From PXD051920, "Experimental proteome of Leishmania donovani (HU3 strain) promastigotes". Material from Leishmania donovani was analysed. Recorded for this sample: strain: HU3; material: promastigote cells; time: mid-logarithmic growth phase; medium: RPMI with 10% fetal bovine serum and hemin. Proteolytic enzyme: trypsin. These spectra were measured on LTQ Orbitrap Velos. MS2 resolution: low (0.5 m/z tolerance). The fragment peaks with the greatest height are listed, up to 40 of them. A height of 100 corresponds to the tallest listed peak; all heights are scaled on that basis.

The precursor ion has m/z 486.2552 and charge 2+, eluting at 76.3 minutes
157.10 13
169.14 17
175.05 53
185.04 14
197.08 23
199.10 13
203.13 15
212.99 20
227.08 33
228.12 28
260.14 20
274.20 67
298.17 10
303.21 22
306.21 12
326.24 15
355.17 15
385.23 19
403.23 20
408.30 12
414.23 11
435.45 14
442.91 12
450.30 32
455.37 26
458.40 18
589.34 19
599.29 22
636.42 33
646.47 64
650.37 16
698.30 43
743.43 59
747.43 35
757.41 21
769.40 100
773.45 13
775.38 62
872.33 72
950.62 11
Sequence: VPEGWEVR (99%)
Modified residues: none | Molecular formula: C44H66N12O13 | Theoretical neutral mass: 970.4872 Da | Precursor error: +8.9 ppm | Matched intensity: 48% | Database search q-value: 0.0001 | From protein: Hypothetical_protein_conserved (CGC20_7995, A0A3S7WQS4) | Residues: 164-171
Explained peaks: 157.10 = y1-H2O; 169.14 = a2; 175.05 = y1; 197.08 = b2; 274.20 = y2; 298.17 = a3; 326.24 = b3; 355.17 = a4; 385.23 = y3-H2O; 403.23 = y3; 589.34 = y4; 646.47 = y5; 698.30 = b6; 757.41 = y6-H2O; 775.38 = y6; 872.33 = y7